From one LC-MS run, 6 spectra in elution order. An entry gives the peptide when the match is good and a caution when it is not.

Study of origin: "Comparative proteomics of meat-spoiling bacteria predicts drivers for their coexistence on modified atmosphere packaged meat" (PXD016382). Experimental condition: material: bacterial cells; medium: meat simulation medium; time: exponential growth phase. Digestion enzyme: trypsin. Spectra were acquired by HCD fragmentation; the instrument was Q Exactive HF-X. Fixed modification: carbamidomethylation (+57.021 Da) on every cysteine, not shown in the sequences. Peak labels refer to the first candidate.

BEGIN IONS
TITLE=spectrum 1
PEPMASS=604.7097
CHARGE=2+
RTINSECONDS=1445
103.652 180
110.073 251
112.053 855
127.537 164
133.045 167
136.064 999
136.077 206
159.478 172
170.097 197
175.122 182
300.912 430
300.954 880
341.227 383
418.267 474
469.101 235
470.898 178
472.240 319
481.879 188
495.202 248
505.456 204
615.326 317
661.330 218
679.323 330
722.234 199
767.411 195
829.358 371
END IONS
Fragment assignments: none made
Sequences that fit: unknown

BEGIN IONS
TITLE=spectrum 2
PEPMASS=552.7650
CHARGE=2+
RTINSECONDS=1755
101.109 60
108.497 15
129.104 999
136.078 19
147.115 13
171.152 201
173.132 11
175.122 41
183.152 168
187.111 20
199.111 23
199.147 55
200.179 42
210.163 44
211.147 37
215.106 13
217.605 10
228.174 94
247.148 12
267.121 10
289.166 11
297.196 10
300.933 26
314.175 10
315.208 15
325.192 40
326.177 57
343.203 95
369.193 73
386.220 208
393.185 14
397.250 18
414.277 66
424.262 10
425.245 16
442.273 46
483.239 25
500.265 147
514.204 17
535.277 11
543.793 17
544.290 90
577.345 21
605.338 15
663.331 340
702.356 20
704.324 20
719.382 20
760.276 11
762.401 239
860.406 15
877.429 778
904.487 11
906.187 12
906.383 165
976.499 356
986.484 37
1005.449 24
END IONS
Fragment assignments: none made
Sequences that fit: unassigned

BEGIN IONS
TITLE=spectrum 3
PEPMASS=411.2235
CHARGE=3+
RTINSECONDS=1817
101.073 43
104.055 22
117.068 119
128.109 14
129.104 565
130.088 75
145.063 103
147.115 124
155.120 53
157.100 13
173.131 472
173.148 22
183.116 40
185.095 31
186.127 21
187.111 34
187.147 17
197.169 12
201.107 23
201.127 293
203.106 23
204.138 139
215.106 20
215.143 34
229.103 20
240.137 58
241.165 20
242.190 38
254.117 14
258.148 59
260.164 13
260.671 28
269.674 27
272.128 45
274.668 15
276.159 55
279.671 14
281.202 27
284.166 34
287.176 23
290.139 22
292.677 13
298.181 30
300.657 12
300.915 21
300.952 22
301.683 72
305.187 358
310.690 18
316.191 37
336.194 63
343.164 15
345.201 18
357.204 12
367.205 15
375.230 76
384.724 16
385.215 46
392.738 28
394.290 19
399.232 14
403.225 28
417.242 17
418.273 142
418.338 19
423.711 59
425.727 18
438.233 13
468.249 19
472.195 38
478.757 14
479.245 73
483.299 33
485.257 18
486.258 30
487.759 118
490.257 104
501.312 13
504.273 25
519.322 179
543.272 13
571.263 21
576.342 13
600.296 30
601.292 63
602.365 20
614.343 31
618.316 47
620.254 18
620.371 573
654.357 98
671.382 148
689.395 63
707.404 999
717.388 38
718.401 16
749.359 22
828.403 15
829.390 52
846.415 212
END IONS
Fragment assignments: {"147.115": "y1 +K", "276.159": "y2 +E", "846.415": "y6", "423.711": "y6++", "186.127": "b2 +GK", "258.148": "b5++ +SLE", "478.757": "b8++ +FFF", "543.272": "b9++ +E", "129.104": "y1-H2O", "130.088": "y1-NH3", "828.403": "y6-H2O", "829.390": "y6-NH3"}
Sequences that fit: {"GKSLEFFFEK": "low, 40%", "anything else": "low, 60%"}

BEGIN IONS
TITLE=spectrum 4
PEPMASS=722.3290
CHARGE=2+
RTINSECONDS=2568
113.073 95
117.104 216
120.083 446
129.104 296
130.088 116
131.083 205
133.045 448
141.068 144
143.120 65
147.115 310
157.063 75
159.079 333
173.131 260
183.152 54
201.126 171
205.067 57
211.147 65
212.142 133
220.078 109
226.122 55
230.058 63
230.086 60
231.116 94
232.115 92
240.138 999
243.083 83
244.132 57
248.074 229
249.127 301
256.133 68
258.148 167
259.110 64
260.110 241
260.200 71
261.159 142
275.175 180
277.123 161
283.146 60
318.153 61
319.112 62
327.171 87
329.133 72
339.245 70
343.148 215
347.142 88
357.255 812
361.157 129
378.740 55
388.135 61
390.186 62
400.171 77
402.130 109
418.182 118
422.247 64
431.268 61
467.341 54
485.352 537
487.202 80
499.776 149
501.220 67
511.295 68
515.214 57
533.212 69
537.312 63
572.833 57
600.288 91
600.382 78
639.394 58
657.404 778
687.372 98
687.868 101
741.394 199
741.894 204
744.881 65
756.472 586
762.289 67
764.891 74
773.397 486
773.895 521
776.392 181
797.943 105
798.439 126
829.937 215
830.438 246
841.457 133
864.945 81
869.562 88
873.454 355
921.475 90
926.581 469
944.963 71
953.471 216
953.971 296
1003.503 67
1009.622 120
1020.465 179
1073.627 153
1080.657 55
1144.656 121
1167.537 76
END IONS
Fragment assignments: none made
Sequences that fit: unidentified

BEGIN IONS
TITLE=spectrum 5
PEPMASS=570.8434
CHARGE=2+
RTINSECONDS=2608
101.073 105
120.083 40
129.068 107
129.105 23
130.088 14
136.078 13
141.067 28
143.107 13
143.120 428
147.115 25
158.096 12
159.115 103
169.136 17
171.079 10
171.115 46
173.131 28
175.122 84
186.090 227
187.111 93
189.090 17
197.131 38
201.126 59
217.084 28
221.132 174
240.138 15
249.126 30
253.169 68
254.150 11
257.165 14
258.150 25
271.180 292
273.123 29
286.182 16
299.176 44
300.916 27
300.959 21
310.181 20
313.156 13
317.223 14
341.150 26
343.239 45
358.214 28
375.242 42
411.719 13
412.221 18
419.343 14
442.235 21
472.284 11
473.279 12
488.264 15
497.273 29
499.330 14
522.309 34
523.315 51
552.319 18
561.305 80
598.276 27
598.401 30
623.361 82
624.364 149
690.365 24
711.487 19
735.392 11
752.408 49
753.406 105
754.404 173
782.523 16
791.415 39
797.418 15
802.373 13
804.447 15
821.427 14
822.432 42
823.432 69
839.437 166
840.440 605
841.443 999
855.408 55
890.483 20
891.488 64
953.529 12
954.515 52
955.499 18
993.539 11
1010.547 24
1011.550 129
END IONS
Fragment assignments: {"147.115": "y1 +K", "343.239": "y3 +PV", "499.330": "y5 +GV", "598.401": "y6 +V", "711.487": "y7 +I", "782.523": "y8 +A", "129.105": "y1-H2O", "130.088": "y1-NH3", "341.150": "b4-H2O"}
Sequences that fit: {"ETGAAIVGVPVK": "medium, 75%", "anything else": "very low, 25%"}
Likely also present: GAGISETFTVR [z=2] - b2 129.068, y1 175.122, b3 186.090, b4 299.176, y3 375.242, y4 522.309, y5 623.361, y6 752.408, y7 839.437

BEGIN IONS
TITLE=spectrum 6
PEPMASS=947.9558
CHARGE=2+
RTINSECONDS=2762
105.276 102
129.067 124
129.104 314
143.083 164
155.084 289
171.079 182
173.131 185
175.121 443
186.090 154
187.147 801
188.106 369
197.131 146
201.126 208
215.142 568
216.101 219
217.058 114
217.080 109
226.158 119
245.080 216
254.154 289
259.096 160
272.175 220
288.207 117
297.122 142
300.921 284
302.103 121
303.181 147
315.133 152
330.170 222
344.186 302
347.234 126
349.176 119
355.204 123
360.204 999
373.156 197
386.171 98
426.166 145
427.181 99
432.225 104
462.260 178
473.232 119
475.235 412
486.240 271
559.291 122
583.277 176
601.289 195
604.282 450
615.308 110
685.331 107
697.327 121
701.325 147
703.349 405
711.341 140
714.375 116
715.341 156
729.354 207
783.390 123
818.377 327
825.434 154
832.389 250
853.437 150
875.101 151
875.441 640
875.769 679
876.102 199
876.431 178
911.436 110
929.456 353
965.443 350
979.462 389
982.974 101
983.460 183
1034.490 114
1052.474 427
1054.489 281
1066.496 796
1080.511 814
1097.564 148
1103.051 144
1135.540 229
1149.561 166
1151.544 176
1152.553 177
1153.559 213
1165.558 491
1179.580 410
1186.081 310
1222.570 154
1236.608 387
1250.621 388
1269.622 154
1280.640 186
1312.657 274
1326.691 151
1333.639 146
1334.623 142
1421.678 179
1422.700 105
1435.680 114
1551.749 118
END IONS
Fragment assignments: none made
Sequences that fit: no peptide assigned